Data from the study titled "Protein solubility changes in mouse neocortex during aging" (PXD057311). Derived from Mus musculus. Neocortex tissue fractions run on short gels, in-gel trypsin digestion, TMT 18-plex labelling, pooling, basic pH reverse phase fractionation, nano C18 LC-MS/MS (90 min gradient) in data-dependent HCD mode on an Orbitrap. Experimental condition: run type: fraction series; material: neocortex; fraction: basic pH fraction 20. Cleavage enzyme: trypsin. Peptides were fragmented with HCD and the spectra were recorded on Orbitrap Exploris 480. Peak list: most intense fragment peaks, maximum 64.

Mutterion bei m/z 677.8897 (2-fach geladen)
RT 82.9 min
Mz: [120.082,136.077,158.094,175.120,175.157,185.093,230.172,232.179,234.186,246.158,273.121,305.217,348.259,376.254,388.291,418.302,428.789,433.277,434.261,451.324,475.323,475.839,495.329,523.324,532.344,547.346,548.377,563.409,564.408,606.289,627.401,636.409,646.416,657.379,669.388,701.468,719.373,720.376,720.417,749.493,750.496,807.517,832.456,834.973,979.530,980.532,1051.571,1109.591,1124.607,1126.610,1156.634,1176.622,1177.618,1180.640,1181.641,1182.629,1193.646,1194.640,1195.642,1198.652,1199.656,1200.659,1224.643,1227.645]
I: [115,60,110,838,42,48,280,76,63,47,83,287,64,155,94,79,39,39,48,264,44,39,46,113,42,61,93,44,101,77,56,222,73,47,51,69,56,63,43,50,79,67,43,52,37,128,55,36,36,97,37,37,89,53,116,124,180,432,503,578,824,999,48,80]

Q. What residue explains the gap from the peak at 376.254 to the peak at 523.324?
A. Difference 147.070, in line with phenylalanine (F) (residue mass 147.068).

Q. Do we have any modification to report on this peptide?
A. Yes. What should be reported: a TMTpro tag on the N-terminus.

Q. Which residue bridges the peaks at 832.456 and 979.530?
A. A gap of 147.074 fits phenylalanine (F), residue mass 147.068.

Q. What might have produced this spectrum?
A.
  (tmtpro)-AFLLGSTADR, probability 0.98

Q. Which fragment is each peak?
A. 120.082 (F immonium), 158.094 (y1-NH3), 175.120 (y1), 273.121 (y2-NH3), 305.217 (whole tag), 348.259 (a1), 376.254 (b1), 495.329 (a2), 523.324 (b2), 606.289 (y6), 636.409 (b3), 719.373 (y7), 749.493 (b4), 832.456 (y8), 979.530 (y9)

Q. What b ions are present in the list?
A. b1, b2, b3 and b4.